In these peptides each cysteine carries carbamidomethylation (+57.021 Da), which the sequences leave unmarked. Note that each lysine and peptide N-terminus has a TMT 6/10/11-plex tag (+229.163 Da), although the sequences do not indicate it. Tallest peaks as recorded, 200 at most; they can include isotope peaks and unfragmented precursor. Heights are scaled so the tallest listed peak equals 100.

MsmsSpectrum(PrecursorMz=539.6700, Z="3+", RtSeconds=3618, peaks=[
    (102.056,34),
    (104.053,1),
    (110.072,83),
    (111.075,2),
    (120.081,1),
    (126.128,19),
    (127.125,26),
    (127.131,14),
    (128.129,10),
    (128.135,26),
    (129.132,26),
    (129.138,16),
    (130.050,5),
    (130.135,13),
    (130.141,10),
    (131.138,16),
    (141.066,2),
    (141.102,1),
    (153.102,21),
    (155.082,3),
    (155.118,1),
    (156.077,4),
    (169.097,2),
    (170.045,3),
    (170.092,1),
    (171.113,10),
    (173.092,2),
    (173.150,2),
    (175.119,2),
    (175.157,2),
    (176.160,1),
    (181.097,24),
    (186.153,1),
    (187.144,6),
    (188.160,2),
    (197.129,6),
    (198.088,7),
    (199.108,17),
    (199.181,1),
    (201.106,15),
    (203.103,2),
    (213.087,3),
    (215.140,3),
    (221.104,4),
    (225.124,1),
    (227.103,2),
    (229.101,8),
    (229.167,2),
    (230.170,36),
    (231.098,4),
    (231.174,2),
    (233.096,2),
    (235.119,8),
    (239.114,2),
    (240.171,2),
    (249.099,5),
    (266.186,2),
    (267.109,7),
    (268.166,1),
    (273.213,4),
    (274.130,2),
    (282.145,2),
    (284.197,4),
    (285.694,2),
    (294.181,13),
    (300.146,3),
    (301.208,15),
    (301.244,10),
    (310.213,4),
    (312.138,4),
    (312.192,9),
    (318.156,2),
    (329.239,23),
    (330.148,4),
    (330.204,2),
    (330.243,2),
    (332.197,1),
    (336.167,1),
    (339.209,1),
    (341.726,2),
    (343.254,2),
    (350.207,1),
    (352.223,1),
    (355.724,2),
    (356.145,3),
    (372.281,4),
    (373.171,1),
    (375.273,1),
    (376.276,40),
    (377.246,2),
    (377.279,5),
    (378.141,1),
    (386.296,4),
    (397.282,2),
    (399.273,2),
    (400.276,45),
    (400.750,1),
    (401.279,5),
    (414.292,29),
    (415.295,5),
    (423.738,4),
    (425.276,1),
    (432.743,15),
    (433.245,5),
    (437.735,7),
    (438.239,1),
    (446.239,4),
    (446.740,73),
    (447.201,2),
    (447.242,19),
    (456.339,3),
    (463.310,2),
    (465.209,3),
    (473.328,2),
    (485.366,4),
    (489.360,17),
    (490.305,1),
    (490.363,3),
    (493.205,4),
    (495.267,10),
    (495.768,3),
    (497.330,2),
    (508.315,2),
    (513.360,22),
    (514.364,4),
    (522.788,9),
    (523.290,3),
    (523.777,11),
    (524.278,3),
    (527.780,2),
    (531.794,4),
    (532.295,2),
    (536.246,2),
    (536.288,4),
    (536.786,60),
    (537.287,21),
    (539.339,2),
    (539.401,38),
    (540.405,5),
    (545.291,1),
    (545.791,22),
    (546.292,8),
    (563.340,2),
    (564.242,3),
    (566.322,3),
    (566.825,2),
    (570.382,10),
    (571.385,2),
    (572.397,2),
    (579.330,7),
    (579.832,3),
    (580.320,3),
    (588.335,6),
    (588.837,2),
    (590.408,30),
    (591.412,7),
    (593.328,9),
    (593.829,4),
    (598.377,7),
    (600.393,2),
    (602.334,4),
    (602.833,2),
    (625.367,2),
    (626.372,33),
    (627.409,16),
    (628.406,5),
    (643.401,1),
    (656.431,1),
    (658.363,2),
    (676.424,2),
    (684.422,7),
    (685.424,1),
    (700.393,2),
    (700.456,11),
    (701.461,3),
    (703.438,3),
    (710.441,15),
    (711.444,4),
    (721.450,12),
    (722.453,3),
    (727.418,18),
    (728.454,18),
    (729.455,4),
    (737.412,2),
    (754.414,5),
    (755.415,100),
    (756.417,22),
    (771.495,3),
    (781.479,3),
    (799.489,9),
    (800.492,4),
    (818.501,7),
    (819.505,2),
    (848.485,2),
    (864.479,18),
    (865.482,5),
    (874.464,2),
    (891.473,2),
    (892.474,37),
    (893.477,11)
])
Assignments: 104.053 imm M; 126.128 reporter ion; 127.125 reporter ion; 127.131 reporter ion; 128.129 reporter ion; 128.135 reporter ion; 129.132 reporter ion; 129.138 reporter ion; 130.135 reporter ion; 130.141 reporter ion; 131.138 reporter ion; 230.170 whole tag; 231.174 whole tag M+1; 273.213 a1; 301.208 b1; 312.138 int(PMT-H2O); 330.148 int(PMT); 352.223 y4-H2O++; 376.276 y1; 377.279 y1 M+1; 386.296 a2; 400.750 y5-H2O++; 414.292 b2; 415.295 b2 M+1; 485.366 a3; 489.360 y2; 490.363 y2 M+1; 513.360 b3; 514.364 b3 M+1; 570.382 b4; 571.385 b4 M+1; 572.397 y3-H2O; 590.408 y3; 591.412 y3 M+1; 627.409 b5; 628.406 b5 M+1; 700.456 a6; 701.461 a6 M+1; 703.438 y4-H2O; 710.441 b6-H2O; 711.444 b6-H2O M+1; 721.450 y4; 722.453 y4 M+1; 728.454 b6; 729.455 b6 M+1; 771.495 a7; 781.479 b7-H2O; 799.489 b7; 800.492 b7 M+1; 818.501 y5; 819.505 y5 M+1
Best candidate: ALVGGTAPMTIK
Conf.: 90%
Runners-up: nothing close
Modifications: only the fixed ones; Molecular formula: C67[13C]8H131N15[15N]2O19S; Precursor mass error: +8.9 ppm; Share of listed intensity explained: 32%; Bond coverage: 11 of 11; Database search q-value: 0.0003; From protein: Titin (Ttn, A2ASS6); Protein positions: 5677-5688

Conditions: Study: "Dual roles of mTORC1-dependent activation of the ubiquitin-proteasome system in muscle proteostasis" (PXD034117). Derived from Mus musculus. Sample conditions: material: skeletal muscle. Enzyme used for proteolysis: trypsin. Measured on Q Exactive HF.